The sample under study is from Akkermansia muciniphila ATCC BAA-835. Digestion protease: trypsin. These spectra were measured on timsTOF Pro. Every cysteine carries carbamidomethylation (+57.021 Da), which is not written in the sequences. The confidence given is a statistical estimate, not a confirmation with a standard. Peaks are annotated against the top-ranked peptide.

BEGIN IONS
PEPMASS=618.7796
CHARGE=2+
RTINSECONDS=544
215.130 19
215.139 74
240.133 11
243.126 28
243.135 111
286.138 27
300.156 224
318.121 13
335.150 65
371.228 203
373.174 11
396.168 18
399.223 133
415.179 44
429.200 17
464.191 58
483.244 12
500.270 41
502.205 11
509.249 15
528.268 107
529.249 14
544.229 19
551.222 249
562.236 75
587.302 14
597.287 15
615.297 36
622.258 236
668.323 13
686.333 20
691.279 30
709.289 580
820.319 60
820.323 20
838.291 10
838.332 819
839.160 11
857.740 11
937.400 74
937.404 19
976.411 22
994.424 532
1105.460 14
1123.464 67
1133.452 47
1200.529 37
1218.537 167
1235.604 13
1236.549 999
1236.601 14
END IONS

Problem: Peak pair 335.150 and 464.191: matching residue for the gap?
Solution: A residue mass of 129.043, that of glutamate (E), matches the observed gap of 129.041.

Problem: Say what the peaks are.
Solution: y2 335.15; y3 464.19; y4 551.22; y5 622.26; y6 709.29; y7 838.33; y8 937.40; y9 994.42; y10 1123.46; y10 2+ 562.24; b2 243.14; b3 300.16; b4 399.22; b5 528.27; b6 615.30; b7 686.33; y2-NH3 318.12; y6-H2O 691.28; y7-H2O 820.32; y9-H2O 976.41; y10-H2O 1105.46; b6-H2O 597.29; b7-H2O 668.32; a2 215.14; a4 371.23; a5 500.27; a6 587.30; p 1236.55; internal EGV 286.14; internal GVES 373.17; internal EGVE 415.18

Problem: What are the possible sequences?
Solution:
- LEGVESASECR	secure, 99%

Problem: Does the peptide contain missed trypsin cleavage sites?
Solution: Missed sites: 0.

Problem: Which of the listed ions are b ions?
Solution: b2, b3, b4, b5, b6 and b7.

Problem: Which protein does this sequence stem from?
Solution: Response regulator receiver protein (Amuc_0857, B2UQF5), residues 32 to 42.